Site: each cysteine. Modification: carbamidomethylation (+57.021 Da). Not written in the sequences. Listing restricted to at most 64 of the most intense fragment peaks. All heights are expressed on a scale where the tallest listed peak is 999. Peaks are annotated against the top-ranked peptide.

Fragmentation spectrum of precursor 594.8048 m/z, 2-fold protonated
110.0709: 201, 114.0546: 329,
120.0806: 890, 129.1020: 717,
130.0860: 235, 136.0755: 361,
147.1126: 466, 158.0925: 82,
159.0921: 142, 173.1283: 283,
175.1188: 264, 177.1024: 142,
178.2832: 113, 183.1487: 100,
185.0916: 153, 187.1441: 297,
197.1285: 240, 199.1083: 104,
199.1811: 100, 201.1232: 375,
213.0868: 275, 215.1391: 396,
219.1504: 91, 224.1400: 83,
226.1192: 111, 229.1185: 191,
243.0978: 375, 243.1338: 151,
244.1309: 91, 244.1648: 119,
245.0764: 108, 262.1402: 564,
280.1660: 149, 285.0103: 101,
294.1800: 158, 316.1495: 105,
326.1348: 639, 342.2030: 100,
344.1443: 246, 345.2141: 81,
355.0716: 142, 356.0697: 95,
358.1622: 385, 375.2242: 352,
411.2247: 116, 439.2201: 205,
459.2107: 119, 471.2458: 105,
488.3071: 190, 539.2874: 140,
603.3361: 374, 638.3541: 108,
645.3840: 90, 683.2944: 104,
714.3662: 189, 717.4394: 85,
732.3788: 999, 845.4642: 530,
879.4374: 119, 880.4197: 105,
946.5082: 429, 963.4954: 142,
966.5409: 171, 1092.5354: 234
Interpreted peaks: 114.0546 = b1, 129.1020 = y1-H2O, 130.0860 = y1-NH3, 147.1126 = y1, 187.1441 = int(TL-CO), 197.1285 = int(TL-H2O), 201.1232 = int(DL-CO), 215.1391 = int(TL), 229.1185 = int(DL), 243.0978 = b2, 243.1338 = int(LE), 244.1309 = y2-H2O, 245.0764 = int(ED), 262.1402 = y2, 316.1495 = a3, 326.1348 = b3-H2O, 342.2030 = int(DLI), 344.1443 = b3, 358.1622 = int(LED), 375.2242 = y3, 439.2201 = b4-H2O, 459.2107 = int(TLED), 471.2458 = int(LEDL), 488.3071 = y4, 603.3361 = y5, 683.2944 = b6-H2O, 714.3662 = y6-H2O, 732.3788 = y6, 845.4642 = y7, 946.5082 = y8
Rank 1: (ac)-AETLEDLIDK
Posterior probability: 0.99
Mods: acetylation on the N-terminus; Molecular formula: C51H85N11O21; Monoisotopic mass: 1187.5921 Da; Precursor mass error: +2.4 ppm; Share of listed intensity explained: 63%; Measured neutral mass: 1187.595 Da; Residues whose order the peaks leave open: none

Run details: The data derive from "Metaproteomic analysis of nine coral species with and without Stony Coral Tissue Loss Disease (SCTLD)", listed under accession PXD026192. Experimental condition: organism: Pseudodiploria clivosa; material: coral nubbin (tissue with skeleton). Digestion of the proteins employed trypsin. Instrument used: Orbitrap Fusion Lumos.